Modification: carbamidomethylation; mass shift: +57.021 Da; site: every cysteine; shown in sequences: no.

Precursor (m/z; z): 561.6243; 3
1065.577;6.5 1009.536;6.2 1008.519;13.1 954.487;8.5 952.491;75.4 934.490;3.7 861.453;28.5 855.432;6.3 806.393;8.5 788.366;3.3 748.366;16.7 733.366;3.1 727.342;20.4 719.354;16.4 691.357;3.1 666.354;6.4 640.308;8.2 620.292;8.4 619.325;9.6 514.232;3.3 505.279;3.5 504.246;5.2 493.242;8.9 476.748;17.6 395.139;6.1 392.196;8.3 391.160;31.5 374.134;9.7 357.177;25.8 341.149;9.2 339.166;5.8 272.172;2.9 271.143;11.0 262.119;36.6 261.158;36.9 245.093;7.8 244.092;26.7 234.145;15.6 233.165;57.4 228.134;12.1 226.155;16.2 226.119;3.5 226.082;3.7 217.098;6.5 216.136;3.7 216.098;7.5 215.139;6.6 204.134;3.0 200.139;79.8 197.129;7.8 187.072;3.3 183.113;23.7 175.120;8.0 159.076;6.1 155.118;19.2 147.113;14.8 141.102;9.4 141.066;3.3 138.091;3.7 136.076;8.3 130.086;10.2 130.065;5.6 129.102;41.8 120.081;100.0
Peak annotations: 120.08 -> imm. F, 129.10 -> y1-H2O, 130.09 -> y1-NH3, 147.11 -> y1, 200.14 -> a2, 216.10 -> internal-NE-CO, 216.14 -> y2-H2O, 226.08 -> internal-NE-H2O, 226.16 -> internal-PK, 228.13 -> b2, 233.17 -> internal-LF-CO, 234.15 -> y2, 244.09 -> internal-NE, 261.16 -> internal-LF, 262.12 -> internal-FN, 339.17 -> internal-NEI-H2O, 357.18 -> internal-NEI, 391.16 -> internal-FNE, 395.14 -> internal-SFC, 476.75 -> y8^2, 493.24 -> y4, 504.25 -> internal-LFNE, 640.31 -> y5, 719.35 -> internal-PKSFCV, 727.34 -> y6, 855.43 -> y7, 952.49 -> y8, 1065.58 -> y9
Proposed peptides:
1) NLFNEIPKSFCVSK	99%
Modified residues: only the fixed ones
Chemical formula: C76H119N19O22S
Theoretical neutral mass: 1681.8498 Da
From protein: Uncharacterized protein (DPMN_001921, A0A9D4RQR9)
Position in protein: 161-174
Order not shown by the fragments: N1-L2, F3-E5, C11-V12

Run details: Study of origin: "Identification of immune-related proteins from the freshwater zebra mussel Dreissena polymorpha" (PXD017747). The biological source of the sample is Dreissena polymorpha. The protease used was trypsin. Recorded on Q Exactive HF.